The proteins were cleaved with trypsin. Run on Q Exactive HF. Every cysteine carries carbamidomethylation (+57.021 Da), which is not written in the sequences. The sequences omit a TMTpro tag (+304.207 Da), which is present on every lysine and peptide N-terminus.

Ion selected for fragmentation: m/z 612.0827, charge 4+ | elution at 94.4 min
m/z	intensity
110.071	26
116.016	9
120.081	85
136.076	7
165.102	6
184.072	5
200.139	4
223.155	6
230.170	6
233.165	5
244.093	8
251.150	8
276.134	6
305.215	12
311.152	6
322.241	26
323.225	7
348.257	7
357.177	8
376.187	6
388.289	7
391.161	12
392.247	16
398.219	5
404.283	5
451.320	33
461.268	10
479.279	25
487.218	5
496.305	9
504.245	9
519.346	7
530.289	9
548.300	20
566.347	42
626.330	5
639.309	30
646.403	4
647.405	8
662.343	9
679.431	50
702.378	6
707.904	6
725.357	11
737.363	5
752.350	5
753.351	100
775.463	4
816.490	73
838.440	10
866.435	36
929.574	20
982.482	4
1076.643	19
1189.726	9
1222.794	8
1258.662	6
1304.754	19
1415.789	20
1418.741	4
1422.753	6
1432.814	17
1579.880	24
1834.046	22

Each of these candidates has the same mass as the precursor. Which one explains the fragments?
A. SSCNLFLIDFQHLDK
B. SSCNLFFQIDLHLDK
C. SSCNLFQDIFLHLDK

C, sequence SSCNLFQDIFLHLDK.

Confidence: 99%
Identified fragments:
110.071	immonium H
120.081	immonium F
223.155	internal LH-28
244.093	internal QD
251.150	internal LH
276.134	internal FQ
305.215	cleaved tag
357.177	internal QDI
376.187	internal DIF
391.161	internal FQD
392.247	b1
398.219	internal FLH
451.320	y1
461.268	b2-18
479.279	b2
504.245	internal LFQD
566.347	y2
639.309	b3
679.431	y3
707.904	y9-18^2
725.357	a4
753.351	b4
816.490	y4
838.440	a5
866.435	b5
929.574	y5
1076.643	y6
1189.726	y7
1304.754	y8
1415.789	y9-17
1432.814	y9
1579.880	y10